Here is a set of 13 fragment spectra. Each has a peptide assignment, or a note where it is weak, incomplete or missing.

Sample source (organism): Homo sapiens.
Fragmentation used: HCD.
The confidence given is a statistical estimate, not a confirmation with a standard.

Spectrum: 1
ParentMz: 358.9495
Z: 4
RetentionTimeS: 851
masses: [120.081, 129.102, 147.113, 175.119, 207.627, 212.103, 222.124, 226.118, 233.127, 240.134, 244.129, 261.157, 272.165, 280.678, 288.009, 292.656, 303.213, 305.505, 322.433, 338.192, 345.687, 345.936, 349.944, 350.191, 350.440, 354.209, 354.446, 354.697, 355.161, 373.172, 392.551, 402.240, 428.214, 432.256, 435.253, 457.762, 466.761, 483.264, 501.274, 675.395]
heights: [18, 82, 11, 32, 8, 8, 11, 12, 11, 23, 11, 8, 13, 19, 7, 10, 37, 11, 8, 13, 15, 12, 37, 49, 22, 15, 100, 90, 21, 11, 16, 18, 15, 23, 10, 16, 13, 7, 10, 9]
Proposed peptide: EKDKEKDKERK
Reliability: 99%
Annotation: 129.102 -> y1-H2O | 147.113 -> y1 | 207.627 -> y3-H2O^2+ | 240.134 -> b2-H2O | 244.129 -> internal KD | 272.165 -> y4-NH3^2+ | 280.678 -> y4^2+ | 303.213 -> y2 | 338.192 -> y5^2+ | 354.209 -> y8^3+ | 354.446 -> prec-H2O^4+ | 354.697 -> prec-H2O^4+ 13C | 355.161 -> b3-H2O | 373.172 -> b3 | 392.551 -> y9^3+ | 402.240 -> y6^2+ | 428.214 -> b7-H2O^2+ | 432.256 -> y3 | 435.253 -> y10^3+ | 466.761 -> y7^2+

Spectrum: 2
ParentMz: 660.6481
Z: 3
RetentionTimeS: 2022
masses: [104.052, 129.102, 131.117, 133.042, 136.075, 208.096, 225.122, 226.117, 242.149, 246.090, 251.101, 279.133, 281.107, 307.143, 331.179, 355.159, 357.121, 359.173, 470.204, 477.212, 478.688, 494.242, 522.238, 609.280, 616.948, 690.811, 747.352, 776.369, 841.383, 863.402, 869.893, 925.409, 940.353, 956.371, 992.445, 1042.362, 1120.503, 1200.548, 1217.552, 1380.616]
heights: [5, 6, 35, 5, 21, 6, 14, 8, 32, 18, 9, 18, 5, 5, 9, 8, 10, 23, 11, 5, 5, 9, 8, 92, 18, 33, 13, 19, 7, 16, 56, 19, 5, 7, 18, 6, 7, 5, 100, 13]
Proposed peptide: LQGGMLYPQESPSREC(cam)K
Reliability: 99%
Annotation: 104.052 -> imm M | 129.102 -> y1-H2O | 133.042 -> imm C(cam) | 136.075 -> imm Y | 225.122 -> b2-NH3 | 226.117 -> internal PQ | 242.149 -> b2 | 246.090 -> internal GGM | 307.143 -> y2 | 355.159 -> internal PQE | 359.173 -> internal GGML | 470.204 -> b5-NH3 | 609.280 -> y10^2+ | 690.811 -> y11^2+ | 747.352 -> y12^2+ | 776.369 -> y6 | 841.383 -> y14^2+ | 863.402 -> y7 | 869.893 -> y15^2+ | 925.409 -> y16-NH3^2+ | 992.445 -> y8 | 1120.503 -> y9 | 1217.552 -> y10 | 1380.616 -> y11

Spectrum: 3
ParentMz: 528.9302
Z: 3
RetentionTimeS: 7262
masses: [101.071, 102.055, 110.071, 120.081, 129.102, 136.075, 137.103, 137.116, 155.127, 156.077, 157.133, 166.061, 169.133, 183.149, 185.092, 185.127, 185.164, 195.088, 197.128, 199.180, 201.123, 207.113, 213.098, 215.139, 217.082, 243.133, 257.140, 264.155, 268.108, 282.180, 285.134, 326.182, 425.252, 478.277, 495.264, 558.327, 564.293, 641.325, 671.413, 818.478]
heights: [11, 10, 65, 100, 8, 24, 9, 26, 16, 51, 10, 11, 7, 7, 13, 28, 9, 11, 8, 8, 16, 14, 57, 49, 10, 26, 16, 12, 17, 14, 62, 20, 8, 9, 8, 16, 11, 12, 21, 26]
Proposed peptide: FHPSIQSFTDVIGH
Reliability: 90%
Annotation: 101.071 -> imm Q | 110.071 -> imm H | 120.081 -> imm F | 156.077 -> y1 | 185.092 -> internal PS | 195.088 -> y2-H2O | 201.123 -> internal SI | 213.098 -> y2 | 217.082 -> internal TD | 257.140 -> a2 | 285.134 -> b2 | 326.182 -> y3 | 425.252 -> y4 | 564.293 -> b5-H2O | 641.325 -> y6

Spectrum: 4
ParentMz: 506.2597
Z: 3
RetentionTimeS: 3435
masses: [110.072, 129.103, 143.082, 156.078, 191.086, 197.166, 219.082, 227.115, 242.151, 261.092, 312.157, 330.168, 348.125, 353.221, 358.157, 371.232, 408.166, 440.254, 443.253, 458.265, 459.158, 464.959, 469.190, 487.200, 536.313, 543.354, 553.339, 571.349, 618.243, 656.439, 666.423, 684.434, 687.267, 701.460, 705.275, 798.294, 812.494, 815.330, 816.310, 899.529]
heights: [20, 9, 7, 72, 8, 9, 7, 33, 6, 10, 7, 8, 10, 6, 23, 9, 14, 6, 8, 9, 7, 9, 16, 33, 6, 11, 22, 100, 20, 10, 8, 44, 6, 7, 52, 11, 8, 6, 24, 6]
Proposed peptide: KLESLLQSMEMAH
Reliability: 99%
Annotation: 110.072 -> imm H | 156.078 -> y1 | 191.086 -> internal SM-CO | 219.082 -> internal SM | 227.115 -> y2 | 242.151 -> internal LQ | 261.092 -> internal ME | 312.157 -> internal LES-H2O | 330.168 -> internal LES | 348.125 -> internal SME | 353.221 -> b3-H2O | 358.157 -> y3 | 371.232 -> b3 | 408.166 -> y7-H2O^2+ | 440.254 -> b4-H2O | 443.253 -> internal LESL | 458.265 -> b4 | 469.190 -> y4-H2O | 487.200 -> y4 | 543.354 -> a5 | 553.339 -> b5-H2O | 571.349 -> b5 | 618.243 -> y5 | 656.439 -> a6 | 666.423 -> b6-H2O | 684.434 -> b6 | 687.267 -> y6-H2O | 705.275 -> y6 | 812.494 -> b7 | 815.330 -> y7-H2O | 816.310 -> y7-NH3 | 899.529 -> b8

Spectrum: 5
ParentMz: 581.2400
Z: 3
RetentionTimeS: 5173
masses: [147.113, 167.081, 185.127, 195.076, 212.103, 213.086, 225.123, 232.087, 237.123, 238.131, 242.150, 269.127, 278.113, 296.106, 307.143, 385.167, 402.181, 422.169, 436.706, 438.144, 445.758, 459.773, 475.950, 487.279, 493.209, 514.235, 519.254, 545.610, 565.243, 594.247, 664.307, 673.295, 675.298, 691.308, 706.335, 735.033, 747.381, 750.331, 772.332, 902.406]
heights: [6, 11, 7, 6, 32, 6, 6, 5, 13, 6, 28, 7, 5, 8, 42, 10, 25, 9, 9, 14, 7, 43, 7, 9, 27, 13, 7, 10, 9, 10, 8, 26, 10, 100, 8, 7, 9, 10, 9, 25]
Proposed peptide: LQC(cam)YN(deam)C(cam)PNPTADC(cam)K
Reliability: 65%
Next best: LQC(cam)YNC(cam)PNPTADC(cam)K as its M+1 isotope, 35%
The extra dalton could be deamidation or an isotope peak.
Annotation (best match): 147.113 -> y1 | 212.103 -> internal PN | 225.123 -> b2-NH3 | 242.150 -> b2 | 307.143 -> y2 | 402.181 -> b3 | 422.169 -> y3 | 493.209 -> y4 | 565.243 -> b4 | 594.247 -> y5 | 673.295 -> y6-H2O | 691.308 -> y6 | 902.406 -> y8

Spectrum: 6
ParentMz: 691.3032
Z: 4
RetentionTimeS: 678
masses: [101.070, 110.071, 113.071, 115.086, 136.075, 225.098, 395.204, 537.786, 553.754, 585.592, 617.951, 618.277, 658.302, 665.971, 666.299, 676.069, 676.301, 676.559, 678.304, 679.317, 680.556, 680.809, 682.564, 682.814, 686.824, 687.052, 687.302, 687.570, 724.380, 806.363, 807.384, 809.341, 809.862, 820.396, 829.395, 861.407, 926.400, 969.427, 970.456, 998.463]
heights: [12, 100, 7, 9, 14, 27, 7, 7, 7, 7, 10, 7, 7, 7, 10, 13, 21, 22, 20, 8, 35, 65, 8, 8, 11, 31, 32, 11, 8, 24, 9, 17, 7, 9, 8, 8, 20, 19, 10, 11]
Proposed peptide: HSGIQSRGSPHSSSSYHYQSEGTER as its M+1 isotope
Reliability: 50%
Next best: HSGIQ(deam)SRGSPHSSSSYHYQSEGTER, 40%
The extra dalton could be deamidation or an isotope peak.
Annotation (best match): 101.070 -> imm Q | 110.071 -> imm H | 136.075 -> imm Y | 225.098 -> b2 | 395.204 -> b4 | 678.304 -> y6 | 806.363 -> y7 | 809.341 -> y14^2+ | 926.400 -> y16^2+ | 969.427 -> y8

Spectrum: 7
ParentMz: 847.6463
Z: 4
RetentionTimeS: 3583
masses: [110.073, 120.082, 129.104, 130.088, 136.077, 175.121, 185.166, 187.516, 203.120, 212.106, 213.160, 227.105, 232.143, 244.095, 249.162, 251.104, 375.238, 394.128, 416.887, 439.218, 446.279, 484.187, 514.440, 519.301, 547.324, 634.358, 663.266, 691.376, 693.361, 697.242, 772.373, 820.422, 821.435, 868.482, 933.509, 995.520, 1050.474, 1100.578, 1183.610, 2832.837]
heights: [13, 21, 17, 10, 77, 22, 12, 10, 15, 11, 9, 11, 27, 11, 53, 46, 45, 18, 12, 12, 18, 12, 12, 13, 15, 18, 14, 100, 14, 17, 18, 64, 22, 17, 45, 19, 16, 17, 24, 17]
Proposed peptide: YDVC(cam)VC(cam)HSEEDLVAAQ(deam)DLVSYLEGSTASLR
Reliability: 85%
Annotation: 110.073 -> imm H | 136.077 -> imm Y | 175.121 -> y1 | 185.166 -> internal LV-CO | 213.160 -> internal LV | 251.104 -> a2 | 375.238 -> y3 | 446.279 -> y4 | 547.324 -> y5 | 634.358 -> y6 | 691.376 -> y7 | 820.422 -> y8 | 933.509 -> y9 | 1183.610 -> y11

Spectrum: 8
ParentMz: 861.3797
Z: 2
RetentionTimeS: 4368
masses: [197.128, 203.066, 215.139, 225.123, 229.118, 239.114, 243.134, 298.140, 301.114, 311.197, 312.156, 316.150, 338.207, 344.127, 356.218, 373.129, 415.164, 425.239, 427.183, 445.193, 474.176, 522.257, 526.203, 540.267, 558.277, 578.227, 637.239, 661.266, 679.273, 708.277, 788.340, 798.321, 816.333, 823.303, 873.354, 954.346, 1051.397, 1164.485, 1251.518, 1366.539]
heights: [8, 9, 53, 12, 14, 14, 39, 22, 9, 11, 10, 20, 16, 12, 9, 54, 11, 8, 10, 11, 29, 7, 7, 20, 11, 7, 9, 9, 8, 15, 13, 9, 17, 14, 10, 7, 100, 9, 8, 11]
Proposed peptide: ELLDSLPMDAYTHGC(cam)
Reliability: 99%
Annotation: 203.066 -> internal DS | 215.139 -> a2 | 225.123 -> b2-H2O | 229.118 -> internal LD | 239.114 -> internal TH | 243.134 -> b2 | 298.140 -> internal LDS-H2O | 316.150 -> internal LDS | 338.207 -> b3-H2O | 344.127 -> internal PMD | 356.218 -> b3 | 373.129 -> y3 | 415.164 -> internal PMDA | 474.176 -> y4 | 526.203 -> y9^2+ | 540.267 -> b5-H2O | 558.277 -> b5 | 578.227 -> internal PMDAY | 637.239 -> y5 | 679.273 -> internal PMDAYT | 708.277 -> y6 | 823.303 -> y7 | 954.346 -> y8 | 1051.397 -> y9 | 1164.485 -> y10 | 1251.518 -> y11 | 1366.539 -> y12

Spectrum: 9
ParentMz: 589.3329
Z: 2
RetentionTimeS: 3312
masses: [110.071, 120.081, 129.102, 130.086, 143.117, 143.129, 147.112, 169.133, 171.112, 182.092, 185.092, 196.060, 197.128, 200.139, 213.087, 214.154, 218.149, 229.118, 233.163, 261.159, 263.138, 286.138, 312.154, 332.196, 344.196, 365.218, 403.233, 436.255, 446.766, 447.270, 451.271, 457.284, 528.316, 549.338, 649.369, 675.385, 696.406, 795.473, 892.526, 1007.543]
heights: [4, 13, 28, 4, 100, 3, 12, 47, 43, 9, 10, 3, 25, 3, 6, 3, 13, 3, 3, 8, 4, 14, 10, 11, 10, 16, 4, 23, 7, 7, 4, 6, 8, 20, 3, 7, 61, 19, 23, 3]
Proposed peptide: GLDPVFLAFAK
Reliability: 99%
Annotation: 120.081 -> imm F | 129.102 -> y1-H2O | 130.086 -> y1-NH3 | 143.117 -> a2 | 147.112 -> y1 | 169.133 -> internal PV-CO | 171.112 -> b2 | 185.092 -> internal DP-CO | 197.128 -> internal PV | 200.139 -> y2-H2O | 213.087 -> internal DP | 218.149 -> y2 | 229.118 -> internal LD | 233.163 -> internal FL-CO | 261.159 -> internal FL | 286.138 -> b3 | 312.154 -> internal DPV | 332.196 -> internal FLA | 344.196 -> internal PVF | 365.218 -> y3 | 403.233 -> internal LAFA | 436.255 -> y4 | 446.766 -> y8^2+ | 447.270 -> y8^2+ 13C | 528.316 -> internal PVFLA | 549.338 -> y5 | 675.385 -> internal PVFLAF | 696.406 -> y6 | 795.473 -> y7 | 892.526 -> y8 | 1007.543 -> y9

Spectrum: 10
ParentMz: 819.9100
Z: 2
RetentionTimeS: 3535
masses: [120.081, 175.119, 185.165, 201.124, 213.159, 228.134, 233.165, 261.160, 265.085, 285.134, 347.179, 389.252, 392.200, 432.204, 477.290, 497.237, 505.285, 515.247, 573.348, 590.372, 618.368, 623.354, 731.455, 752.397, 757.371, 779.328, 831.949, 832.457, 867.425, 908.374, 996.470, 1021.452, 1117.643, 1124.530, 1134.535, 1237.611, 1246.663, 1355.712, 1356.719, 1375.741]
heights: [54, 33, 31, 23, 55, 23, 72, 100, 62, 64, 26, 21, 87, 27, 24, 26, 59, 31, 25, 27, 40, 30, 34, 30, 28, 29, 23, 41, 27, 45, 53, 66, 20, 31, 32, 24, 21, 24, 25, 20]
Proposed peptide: LFMLLLEKEEQMD
Reliability: 99%
Annotation: 120.081 -> imm F | 233.165 -> a2 | 261.160 -> b2 | 265.085 -> y2 | 392.200 -> b3 | 477.290 -> a4 | 505.285 -> b4 | 515.247 -> internal KEEQ | 590.372 -> a5 | 618.368 -> b5 | 731.455 -> b6 | 779.328 -> y6 | 908.374 -> y7 | 1021.452 -> y8 | 1117.643 -> b9 | 1134.535 -> y9 | 1356.719 -> b11-H2O

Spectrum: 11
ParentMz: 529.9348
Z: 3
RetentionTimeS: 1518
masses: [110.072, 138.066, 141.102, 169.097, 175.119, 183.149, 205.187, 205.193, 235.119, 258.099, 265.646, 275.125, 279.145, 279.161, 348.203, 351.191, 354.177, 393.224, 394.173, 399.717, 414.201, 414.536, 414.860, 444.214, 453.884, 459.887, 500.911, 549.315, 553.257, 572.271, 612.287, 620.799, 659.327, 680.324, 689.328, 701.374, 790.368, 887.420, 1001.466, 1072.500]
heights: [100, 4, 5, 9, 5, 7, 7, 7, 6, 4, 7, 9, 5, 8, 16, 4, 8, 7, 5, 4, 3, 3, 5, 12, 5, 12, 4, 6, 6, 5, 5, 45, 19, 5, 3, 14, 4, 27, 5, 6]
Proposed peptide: PLHPAANPMEHFAR
Reliability: 99%
Annotation: 110.072 -> imm H | 141.102 -> internal PA-CO | 169.097 -> internal PA | 175.119 -> y1 | 183.149 -> a2 | 235.119 -> internal HP | 265.646 -> y4^2+ | 348.203 -> b3 | 351.191 -> b7^2+ | 354.177 -> internal PAAN | 393.224 -> y3 | 399.717 -> b8^2+ | 414.201 -> y11^3+ | 414.536 -> y11^3+ 13C | 444.214 -> y7^2+ | 459.887 -> y12^3+ | 572.271 -> y10^2+ | 612.287 -> y11-NH3^2+ | 620.799 -> y11^2+ | 659.327 -> y5 | 680.324 -> y12-H2O^2+ | 689.328 -> y12^2+ | 701.374 -> b7 | 790.368 -> y6 | 887.420 -> y7 | 1001.466 -> y8 | 1072.500 -> y9

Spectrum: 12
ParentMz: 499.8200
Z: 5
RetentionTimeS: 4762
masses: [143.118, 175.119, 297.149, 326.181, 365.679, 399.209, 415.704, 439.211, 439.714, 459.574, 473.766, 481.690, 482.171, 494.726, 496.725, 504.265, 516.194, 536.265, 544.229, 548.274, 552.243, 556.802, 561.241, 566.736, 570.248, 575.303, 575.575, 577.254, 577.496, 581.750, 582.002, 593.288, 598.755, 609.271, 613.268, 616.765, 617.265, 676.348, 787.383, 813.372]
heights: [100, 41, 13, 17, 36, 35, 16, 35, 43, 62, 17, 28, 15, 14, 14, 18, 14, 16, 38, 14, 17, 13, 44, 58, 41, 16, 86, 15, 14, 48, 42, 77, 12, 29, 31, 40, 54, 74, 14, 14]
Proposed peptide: GLGGHDDLHDDLQ(deam)EDFHGHSHR
Reliability: 85%
Next best: GLGGHDDLHDDLQEDFHGHSHR as its M+1 isotope, 5%
The extra dalton could be deamidation or an isotope peak.
Annotation (best match): 143.118 -> a2 | 175.119 -> y1 | 297.149 -> y5^2+ | 365.679 -> y6^2+ | 399.209 -> y3 | 439.211 -> y7^2+ | 496.725 -> y8^2+ | 536.265 -> y4 | 552.243 -> y9-H2O^2+ | 561.241 -> y9^2+ | 566.736 -> b11^2+ | 593.288 -> y5 | 616.765 -> y10-H2O^2+ | 617.265 -> y10-H2O^2+ 13C

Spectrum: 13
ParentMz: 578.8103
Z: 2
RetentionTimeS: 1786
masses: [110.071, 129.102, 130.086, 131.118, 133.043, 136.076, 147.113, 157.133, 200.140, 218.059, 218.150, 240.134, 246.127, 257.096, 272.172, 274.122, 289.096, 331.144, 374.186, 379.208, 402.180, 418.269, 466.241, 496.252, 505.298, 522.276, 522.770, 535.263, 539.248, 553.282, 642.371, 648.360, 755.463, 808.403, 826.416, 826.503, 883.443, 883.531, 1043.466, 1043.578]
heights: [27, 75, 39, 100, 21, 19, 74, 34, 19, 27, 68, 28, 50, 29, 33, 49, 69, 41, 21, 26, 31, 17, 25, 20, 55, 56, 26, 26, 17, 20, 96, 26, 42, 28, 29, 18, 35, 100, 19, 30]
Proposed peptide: LC(cam)GAIHSSIAK
Reliability: 99%
Annotation: 110.071 -> imm H | 129.102 -> y1-H2O | 130.086 -> y1-NH3 | 133.043 -> imm C(cam) | 147.113 -> y1 | 200.140 -> y2-H2O | 218.150 -> y2 | 246.127 -> a2 | 274.122 -> b2 | 289.096 -> internal C(cam)GA | 331.144 -> b3 | 374.186 -> a4 | 379.208 -> internal GAIH | 402.180 -> b4 | 418.269 -> y4 | 505.298 -> y5